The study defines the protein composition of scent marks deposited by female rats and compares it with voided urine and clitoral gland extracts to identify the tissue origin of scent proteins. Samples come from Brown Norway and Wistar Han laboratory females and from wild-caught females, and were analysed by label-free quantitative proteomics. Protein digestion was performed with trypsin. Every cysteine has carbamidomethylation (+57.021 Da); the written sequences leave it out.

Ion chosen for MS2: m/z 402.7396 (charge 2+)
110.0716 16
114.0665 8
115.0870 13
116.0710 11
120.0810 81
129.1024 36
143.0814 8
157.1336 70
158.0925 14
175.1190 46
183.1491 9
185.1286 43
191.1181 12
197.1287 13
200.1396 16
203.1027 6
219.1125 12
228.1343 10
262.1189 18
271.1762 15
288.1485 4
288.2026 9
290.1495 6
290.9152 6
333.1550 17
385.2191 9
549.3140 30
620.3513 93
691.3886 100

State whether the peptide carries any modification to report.
No.

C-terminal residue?
Arginine, R.

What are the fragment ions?
175.12 → y1 +R
288.20 → y2 +I
549.31 → y4 +FN
620.35 → y5 +A
691.39 → y6 +A
185.13 → b2 +IA
158.09 → y1-NH3
271.18 → y2-NH3
385.22 → b4-H2O
157.13 → a2
115.09 → int AA-CO
143.08 → int AA
191.12 → int AF-CO
200.14 → int NI-CO
219.11 → int AF
228.13 → int NI
262.12 → int FN
290.15 → int AAF
333.16 → int AFN
120.08 → Imm-F

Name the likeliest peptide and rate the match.
IAAFNIR (almost certain)

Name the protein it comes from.
Deoxyribonuclease-1 (Dnase1, P21704), residues 25 to 31.

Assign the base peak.
Identity of m/z 691.3886: y6 - the last 6 residues (AAFNIR), charge 1+.